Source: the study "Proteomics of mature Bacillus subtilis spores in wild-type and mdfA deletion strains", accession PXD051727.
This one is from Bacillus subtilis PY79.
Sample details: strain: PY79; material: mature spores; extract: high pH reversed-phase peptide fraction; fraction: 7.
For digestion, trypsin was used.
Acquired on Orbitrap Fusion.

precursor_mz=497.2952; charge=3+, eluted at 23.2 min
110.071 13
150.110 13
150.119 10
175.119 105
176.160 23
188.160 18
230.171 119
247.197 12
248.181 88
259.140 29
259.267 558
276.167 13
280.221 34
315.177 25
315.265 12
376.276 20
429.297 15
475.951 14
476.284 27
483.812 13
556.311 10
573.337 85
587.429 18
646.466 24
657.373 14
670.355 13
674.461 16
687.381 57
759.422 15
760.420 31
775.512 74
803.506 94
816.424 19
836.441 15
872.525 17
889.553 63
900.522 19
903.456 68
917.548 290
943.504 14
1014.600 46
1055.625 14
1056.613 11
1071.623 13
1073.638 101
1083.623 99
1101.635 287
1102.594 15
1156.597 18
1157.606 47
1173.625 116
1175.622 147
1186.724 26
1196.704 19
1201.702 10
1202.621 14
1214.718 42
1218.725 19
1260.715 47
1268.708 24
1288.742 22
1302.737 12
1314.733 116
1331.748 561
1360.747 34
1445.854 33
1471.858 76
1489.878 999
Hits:
  [TMT6plex]-K[TMT6plex]SENPSITR (99%)
Chemical formula: C58[13C]8H114N16[15N]2O20 | Calculated monoisotopic mass: 1488.8666 Da | Share of listed intensity explained: 54% | Bonds covered: 8 of 8 | Source protein: ATP-dependent Clp protease ATP-binding subunit ClpX (clpX, P50866) | Protein positions: 189-197 | Organism: Bacillus subtilis | Precursor neutral mass: 1488.864 Da | Order taken from the database: none
Peak identities: 175.119 -> y1 | 276.167 -> y2 | 476.284 -> y4 | 573.337 -> y5 | 687.381 -> y6 | 816.424 -> y7 | 903.456 -> y8 | 587.429 -> b1 | 674.461 -> b2 | 803.506 -> b3 | 917.548 -> b4 | 1014.600 -> b5 | 1101.635 -> b6 | 1214.718 -> b7 | 259.140 -> y2-NH3 | 556.311 -> y5-NH3 | 670.355 -> y6-NH3 | 900.522 -> b4-NH3 | 1083.623 -> b6-H2O | 1196.704 -> b7-H2O | 646.466 -> a2 | 775.512 -> a3 | 889.553 -> a4 | 1073.638 -> a6 | 1186.724 -> a7 | 1489.878 -> precursor | 230.171 -> intact tag